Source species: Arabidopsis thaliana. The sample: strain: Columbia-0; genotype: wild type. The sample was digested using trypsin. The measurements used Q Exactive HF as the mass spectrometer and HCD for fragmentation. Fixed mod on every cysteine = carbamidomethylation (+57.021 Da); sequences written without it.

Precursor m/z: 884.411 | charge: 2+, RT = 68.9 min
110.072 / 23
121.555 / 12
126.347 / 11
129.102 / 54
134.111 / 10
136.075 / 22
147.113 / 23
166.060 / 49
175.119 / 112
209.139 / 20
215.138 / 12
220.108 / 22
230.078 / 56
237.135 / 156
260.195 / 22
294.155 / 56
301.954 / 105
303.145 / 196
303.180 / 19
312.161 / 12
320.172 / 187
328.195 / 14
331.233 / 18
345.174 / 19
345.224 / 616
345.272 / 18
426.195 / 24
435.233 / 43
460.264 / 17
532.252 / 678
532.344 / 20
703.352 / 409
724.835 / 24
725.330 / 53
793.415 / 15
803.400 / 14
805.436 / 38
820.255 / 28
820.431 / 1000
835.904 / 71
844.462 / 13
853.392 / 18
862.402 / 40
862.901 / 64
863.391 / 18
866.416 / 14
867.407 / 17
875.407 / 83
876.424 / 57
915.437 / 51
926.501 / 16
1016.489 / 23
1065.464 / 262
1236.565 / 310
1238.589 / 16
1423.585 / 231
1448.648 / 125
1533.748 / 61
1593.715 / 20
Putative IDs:
1) YRPDGYTPDGWDGLR - confident
Modified residues: none; Elemental formula: C79H110N22O25; Calculated monoisotopic mass: 1766.8012 Da; Explained intensity: 59%; Backbone bonds with an ion: 7 of 14; Observed mass: 1766.807 Da; Order taken from the database: Y1-R2, P3-D4, G5-Y6, P8-D9, G10-D12, G13-L14
Marked peaks: y1 (175.119) | y3 (345.224) | y6 (703.352) | y8 (915.437) | y9 (1016.489) | y11 (1236.565) | y13 (1448.648) | y13^2+ (724.835) | b2 (320.172) | b4 (532.252) | b7 (853.392) | b9 (1065.464) | b12 (1423.585) | b14 (1593.715) | y3-NH3 (328.195) | b2-NH3 (303.145) | precursor-H2O^2+ (875.407) | immonium Y (136.075)